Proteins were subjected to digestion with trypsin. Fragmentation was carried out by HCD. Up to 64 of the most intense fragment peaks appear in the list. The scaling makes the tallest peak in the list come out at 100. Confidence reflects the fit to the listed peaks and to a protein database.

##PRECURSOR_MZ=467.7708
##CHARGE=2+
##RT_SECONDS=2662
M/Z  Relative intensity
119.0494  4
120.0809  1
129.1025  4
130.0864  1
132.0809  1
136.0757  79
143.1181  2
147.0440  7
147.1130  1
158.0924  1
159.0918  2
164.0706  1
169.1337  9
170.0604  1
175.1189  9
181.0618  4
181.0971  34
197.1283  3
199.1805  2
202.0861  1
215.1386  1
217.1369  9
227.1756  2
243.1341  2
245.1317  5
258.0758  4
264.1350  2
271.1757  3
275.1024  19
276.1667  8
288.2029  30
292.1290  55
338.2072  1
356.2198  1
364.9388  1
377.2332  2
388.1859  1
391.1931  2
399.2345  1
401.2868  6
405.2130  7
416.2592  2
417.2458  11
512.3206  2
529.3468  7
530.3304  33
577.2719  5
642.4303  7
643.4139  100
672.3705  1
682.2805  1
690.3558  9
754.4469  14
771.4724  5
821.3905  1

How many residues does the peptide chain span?
The peptide is 7 residues long.

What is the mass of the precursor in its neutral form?
The m/z less the proton mass (1.00728), all multiplied by 2, is 933.527 Da.

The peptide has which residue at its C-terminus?
Residue: arginine (R).

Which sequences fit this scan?
YQLLQ[+0.9840]LR, probability 0.99

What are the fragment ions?
136.0757 = imm(Y); 158.0924 = y1-NH3; 175.1189 = y1; 199.1805 = int(LL-CO); 215.1386 = int(LQ[+0.9840]-CO); 227.1756 = int(LL); 243.1341 = int(LQ[+0.9840]); 264.1350 = a2; 271.1757 = y2-NH3; 275.1024 = b2-NH3; 288.2029 = y2; 292.1290 = b2; 356.2198 = int(LLQ[+0.9840]); 388.1859 = b3-NH3; 399.2345 = y3-H2O; 405.2130 = b3; 417.2458 = y3; 512.3206 = y4-H2O; 530.3304 = y4; 643.4139 = y5; 754.4469 = y6-NH3; 771.4724 = y6

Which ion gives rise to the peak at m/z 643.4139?
The ion at m/z 643.4139 is y5, corresponding to the last 5 residues (LLQLR), charge 1+.

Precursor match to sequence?
Error in ppm: -1.4 (calculated m/z 467.7715).

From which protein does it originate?
N-alpha-acetyltransferase 15, NatA auxiliary subunit (NAA15, Q9BXJ9), residues 138 to 144 (not unique: other genes encoding it, 1).